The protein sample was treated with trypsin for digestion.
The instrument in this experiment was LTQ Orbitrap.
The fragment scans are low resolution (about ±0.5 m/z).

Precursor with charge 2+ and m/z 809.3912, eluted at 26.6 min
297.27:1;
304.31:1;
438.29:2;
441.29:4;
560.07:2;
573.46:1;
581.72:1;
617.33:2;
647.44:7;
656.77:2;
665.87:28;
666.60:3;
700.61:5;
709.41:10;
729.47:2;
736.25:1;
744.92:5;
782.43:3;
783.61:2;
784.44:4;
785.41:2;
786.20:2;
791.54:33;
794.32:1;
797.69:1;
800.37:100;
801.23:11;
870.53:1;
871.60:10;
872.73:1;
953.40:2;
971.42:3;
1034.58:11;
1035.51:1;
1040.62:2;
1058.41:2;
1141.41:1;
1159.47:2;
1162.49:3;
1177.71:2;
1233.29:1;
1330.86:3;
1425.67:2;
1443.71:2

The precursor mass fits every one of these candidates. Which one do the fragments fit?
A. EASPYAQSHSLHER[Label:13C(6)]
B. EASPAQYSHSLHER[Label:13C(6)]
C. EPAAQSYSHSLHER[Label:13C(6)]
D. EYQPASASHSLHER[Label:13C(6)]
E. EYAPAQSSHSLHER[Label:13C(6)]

B, peptide EASPAQYSHSLHER[Label:13C(6)]. Compare the matched b and y ions: 12 for A, 15 for B, 8 for C, 7 for D and 7 for E.

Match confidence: 99%
Ion assignments: {"y5": 647.44, "y11^2": 665.87, "y12-H2O^2": 700.61, "y12^2": 709.41, "b7-H2O": 729.47, "y13^2": 744.92, "y6": 784.44, "y6 13C": 785.41, "precursor-H2O^2": 800.37, "y7": 871.60, "y7 13C": 872.73, "b9": 971.42, "y8": 1034.58, "y8 13C": 1035.51, "y9": 1162.49, "y11": 1330.86}